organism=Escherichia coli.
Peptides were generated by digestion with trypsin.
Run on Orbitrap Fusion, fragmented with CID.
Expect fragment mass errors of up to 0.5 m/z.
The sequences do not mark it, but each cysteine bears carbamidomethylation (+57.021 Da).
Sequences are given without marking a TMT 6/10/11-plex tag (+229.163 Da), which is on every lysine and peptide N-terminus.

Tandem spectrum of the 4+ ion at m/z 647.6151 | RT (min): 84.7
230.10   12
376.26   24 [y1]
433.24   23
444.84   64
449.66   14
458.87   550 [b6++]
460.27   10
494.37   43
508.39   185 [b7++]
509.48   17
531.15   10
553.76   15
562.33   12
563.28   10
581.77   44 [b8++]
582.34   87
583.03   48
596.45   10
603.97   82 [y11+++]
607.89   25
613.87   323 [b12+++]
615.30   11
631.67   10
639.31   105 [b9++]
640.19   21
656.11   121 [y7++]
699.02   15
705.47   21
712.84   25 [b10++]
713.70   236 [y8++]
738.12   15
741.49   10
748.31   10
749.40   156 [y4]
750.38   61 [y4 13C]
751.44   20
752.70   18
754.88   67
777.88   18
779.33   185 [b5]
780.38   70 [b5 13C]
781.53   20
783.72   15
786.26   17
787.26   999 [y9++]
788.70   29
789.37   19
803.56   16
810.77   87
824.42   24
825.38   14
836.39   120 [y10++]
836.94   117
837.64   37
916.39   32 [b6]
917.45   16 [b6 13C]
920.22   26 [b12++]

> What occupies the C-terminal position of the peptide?
Lysine, K.

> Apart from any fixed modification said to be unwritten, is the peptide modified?
None to report.

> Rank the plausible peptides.
VTYGEHVFDFGKPFEK
Match confidence: 0.99
Other candidates: none

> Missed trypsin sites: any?
No.